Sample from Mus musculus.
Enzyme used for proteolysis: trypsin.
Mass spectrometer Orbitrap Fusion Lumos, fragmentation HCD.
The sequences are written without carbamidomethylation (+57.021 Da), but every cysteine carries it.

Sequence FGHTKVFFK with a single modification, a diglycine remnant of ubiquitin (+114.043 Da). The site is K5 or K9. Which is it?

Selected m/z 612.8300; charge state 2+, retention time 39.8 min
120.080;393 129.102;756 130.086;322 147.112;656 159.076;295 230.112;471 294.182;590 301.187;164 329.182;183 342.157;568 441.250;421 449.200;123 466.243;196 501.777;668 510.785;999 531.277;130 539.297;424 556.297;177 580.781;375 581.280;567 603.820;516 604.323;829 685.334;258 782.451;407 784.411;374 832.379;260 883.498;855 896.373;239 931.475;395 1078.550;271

The site is K5: FGHTK[GG]VFFK. Judged by y1 at 147.112, y2 at 294.182 and y3 at 441.250, the fit is to K5 and not to K9.

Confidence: confident, 99%
Ion assignments: 120.080: immonium F | 129.102: y1-H2O | 130.086: y1-NH3 | 147.112: y1 | 294.182: y2 | 342.157: b3 | 441.250: y3 | 466.243: b7²⁺ | 501.777: y7-H2O²⁺ | 510.785: y7²⁺ | 539.297: y8²⁺ | 603.820: prec-H2O²⁺ | 604.323: prec-NH3²⁺ | 685.334: b5 | 782.451: y5 | 784.411: b6 | 883.498: y6 | 931.475: b7 | 1078.550: b8